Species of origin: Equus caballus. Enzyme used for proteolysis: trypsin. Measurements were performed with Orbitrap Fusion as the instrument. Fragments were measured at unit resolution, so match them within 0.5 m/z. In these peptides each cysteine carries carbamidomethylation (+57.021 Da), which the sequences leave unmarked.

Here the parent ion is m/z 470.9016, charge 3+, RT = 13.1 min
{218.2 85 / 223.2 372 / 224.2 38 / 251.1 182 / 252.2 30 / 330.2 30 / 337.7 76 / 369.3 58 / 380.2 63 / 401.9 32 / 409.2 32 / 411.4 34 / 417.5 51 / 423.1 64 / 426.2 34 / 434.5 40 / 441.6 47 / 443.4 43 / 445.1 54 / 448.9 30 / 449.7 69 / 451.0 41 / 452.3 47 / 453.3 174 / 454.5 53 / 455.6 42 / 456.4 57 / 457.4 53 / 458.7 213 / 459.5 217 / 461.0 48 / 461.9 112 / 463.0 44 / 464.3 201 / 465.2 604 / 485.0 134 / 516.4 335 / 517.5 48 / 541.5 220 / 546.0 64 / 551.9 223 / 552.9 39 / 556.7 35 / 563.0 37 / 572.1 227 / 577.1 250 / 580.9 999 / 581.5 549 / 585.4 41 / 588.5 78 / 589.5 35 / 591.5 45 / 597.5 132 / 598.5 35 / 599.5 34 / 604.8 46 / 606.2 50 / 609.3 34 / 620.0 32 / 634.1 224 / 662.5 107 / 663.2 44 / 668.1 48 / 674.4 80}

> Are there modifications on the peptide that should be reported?
No modifications to list.

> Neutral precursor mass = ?
With 1.00728 as the proton mass, (m/z − 1.00728) × 3 = 1409.683 Da.

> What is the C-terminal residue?
It is lysine (K).

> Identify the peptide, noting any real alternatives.
1) SYETQKPPFDAK (99%)

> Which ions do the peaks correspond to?
218.2 (y2 +AK) | 674.4 (y6) | 516.4 (y9^2+ +TQK) | 580.9 (y10^2+ +E) | 662.5 (y11^2+ +Y) | 251.1 (b2 +SY) | 380.2 (b3 +E) | 609.3 (b5 +TQ) | 597.5 (b10^2+) | 223.2 (a2) | 453.3 (a4) | 465.2 (p-H2O^3+)

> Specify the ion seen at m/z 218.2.
The m/z 218.2 peak is y2, meaning the last 2 residues (AK), charge 1+.